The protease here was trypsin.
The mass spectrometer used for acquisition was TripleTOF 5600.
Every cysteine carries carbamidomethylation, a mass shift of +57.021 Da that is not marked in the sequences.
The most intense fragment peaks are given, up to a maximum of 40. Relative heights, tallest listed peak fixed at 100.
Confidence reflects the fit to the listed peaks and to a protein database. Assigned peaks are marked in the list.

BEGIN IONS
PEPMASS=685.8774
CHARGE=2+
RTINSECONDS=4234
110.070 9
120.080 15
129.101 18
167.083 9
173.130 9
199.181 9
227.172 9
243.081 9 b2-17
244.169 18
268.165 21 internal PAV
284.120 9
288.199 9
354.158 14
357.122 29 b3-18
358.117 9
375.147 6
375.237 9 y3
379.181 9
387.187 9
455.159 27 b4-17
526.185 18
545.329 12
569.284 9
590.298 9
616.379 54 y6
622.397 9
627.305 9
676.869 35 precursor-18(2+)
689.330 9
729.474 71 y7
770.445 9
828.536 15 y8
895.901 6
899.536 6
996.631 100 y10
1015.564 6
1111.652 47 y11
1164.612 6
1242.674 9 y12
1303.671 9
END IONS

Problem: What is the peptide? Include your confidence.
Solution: QMDPAVIAGIISR
Certainty: 0.99
Lower-ranked matches: -

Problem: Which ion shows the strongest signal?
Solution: The ion y10 gives the peak at m/z 996.631; it corresponds to the last 10 residues (PAVIAGIISR), charge 1+.

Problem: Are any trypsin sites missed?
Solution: There are none.

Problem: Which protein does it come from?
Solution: Lysozyme g (A0A8C1UMH0), residues 68 to 80 (shared; other genes: 4).

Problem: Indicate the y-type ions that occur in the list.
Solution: y3, y6, y7, y8, y10, y11 and y12.